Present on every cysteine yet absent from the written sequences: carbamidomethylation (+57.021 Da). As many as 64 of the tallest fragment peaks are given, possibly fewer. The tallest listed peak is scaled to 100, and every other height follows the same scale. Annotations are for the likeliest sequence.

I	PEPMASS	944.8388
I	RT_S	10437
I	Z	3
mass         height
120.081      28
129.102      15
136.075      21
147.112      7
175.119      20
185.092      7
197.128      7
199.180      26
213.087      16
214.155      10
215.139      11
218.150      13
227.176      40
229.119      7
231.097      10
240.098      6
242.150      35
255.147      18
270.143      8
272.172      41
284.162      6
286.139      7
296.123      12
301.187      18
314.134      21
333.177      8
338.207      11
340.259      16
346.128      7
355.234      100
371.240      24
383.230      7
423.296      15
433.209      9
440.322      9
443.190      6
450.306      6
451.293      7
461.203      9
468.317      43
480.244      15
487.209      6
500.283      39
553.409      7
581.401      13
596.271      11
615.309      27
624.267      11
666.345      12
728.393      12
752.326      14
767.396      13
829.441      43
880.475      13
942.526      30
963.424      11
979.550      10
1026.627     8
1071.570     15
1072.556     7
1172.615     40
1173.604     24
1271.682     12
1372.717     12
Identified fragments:
y1+	175.119
y2+	272.172
y3+	371.240
y4+	500.283
y5+	615.309
y6+	728.393
y7+	829.441
y8+	942.526
y9+	1071.570
y10+	1172.615
y11+	1271.682
b2+	227.176
b3+	355.234
b4+	468.317
b5+	581.401
y2-NH3+	255.147
b3-NH3+	338.207
b4-H2O+	450.306
b4-NH3+	451.293
a2+	199.180
a4+	440.322
a5+	553.409
int PD-CO	185.092
int VP	197.128
int PD	213.087
int LQ-CO	214.155
int IT	215.139
int LD	229.119
int TE	231.097
int LQ	242.150
int PDT-H2O	296.123
int PDT	314.134
int PDTF	461.203
int PDTFY	624.267
int PDTFYQ	752.326
imm F	120.081
imm Y	136.075
Leading candidate: LLQLLPDTFYQQTVTEITLDEVPR [0.99]
Modifications: none
Chemical formula: C129H206N30O41
Share of listed intensity explained: 73%
Backbone bonds with an ion: 15 of 23
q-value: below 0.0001
From protein: Possible zinc-binding dehydrogenase (PMI3630, B4EX29)
Residues: 283-306
Organism: Proteus mirabilis
Precursor neutral mass: 2831.495 Da
Stretches of unproven order: P6-T13

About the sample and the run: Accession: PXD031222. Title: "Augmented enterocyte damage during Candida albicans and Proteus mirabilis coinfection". Species in the dataset: Candida albicans and Proteus mirabilis HI4320. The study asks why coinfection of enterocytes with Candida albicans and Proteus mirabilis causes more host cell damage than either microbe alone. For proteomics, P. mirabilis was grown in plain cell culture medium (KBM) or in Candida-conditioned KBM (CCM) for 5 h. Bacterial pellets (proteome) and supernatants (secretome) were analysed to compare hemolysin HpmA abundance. Conditions of this sample: strain: HI4320; medium: KBM cell culture medium; treatment: none (unconditioned medium); time: 5 h. Peptides were generated by digestion with trypsin. The experiment used Q Exactive HF as its mass spectrometer.